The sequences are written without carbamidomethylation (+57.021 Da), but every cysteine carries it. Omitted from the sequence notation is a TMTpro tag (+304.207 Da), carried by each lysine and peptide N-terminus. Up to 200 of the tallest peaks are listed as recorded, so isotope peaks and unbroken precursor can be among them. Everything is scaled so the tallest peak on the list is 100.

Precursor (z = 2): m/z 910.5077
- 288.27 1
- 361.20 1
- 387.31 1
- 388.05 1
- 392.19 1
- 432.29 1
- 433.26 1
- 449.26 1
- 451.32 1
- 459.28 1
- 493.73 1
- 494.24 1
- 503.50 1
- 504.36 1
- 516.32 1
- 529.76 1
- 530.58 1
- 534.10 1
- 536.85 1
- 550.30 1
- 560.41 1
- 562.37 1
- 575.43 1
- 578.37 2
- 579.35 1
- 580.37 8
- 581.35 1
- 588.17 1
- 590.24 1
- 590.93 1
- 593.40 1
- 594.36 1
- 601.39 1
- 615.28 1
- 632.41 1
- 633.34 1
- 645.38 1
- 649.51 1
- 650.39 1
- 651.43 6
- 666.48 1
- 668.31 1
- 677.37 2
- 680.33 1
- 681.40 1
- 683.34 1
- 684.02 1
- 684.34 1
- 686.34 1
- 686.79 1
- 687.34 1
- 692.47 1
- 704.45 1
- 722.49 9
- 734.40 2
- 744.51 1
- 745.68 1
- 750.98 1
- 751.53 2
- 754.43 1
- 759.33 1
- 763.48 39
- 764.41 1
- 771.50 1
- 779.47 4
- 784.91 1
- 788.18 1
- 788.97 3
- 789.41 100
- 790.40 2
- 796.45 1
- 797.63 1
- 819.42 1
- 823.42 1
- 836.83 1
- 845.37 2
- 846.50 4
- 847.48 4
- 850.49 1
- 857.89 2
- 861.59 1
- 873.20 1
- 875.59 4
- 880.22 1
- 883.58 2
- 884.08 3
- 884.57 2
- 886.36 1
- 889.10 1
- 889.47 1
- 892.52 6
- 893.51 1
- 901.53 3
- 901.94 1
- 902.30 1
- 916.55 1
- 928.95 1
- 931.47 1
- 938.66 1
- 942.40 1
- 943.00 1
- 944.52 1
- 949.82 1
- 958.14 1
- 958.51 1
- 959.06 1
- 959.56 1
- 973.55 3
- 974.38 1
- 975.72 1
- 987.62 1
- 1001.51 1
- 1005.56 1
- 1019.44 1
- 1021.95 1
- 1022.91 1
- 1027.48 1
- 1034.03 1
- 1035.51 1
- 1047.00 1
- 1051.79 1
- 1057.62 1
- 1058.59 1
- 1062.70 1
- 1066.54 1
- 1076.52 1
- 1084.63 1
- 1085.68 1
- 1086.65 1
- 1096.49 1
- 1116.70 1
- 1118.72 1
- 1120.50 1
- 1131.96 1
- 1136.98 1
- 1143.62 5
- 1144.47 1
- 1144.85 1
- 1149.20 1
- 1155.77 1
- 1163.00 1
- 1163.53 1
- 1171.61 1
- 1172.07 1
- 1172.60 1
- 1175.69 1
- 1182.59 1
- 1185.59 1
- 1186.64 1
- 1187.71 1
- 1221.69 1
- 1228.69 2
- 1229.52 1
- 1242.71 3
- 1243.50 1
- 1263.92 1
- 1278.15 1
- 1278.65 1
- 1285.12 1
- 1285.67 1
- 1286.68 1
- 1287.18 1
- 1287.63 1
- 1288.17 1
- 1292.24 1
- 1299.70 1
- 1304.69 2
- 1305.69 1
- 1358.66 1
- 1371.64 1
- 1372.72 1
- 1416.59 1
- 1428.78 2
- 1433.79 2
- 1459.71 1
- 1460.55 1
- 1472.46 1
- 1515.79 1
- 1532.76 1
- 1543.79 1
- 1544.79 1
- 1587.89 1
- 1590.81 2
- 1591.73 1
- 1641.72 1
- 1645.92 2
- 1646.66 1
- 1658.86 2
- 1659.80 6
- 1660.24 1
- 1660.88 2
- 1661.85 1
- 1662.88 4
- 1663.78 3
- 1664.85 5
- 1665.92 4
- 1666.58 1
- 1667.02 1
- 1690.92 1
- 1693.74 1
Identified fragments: b3 = 578.37 | b3 isotope = 579.35 | b4 = 677.37 | b6 = 847.48 | parent-H2O(2+) = 901.53 | y9 = 973.55 | y9 isotope = 974.38 | y11 = 1143.62 | y11 isotope = 1144.47 | y12 = 1242.71
Candidates:
1. SGEVGLGTAVEEVLR (confidence 0.90)
Modified residues: only the fixed ones; Elemental formula: C72[13C]7H135N19[15N]2O27; Calculated monoisotopic mass: 1819.0012 Da; Precursor error: -0.2 ppm; Intensity explained: 7%; Backbone bonds with an ion: 3 of 14; Taxon: Streptomyces formicae; Order not shown by the fragments: S1-E3, G5-L6, G7-R15

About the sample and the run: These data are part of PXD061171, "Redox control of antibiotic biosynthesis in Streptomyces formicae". Species sampled: Streptomyces formicae. Biomass from SFM agar (5 days, cellophane) lysed in SDS, chloroform/methanol precipitation, trypsin digestion in SDC, TMT16plex labelling, pooled, high-pH reversed-phase fractionation, LC-MS/MS on Orbitrap Eclipse. Conditions of this sample: material: whole-cell biomass; medium: SFM agar; time: 5 days growth. Peptides were generated by digestion with trypsin. Peptides were fragmented with CID and the spectra were recorded on Orbitrap Eclipse. Fragments were measured at unit resolution, so match them within 0.5 m/z.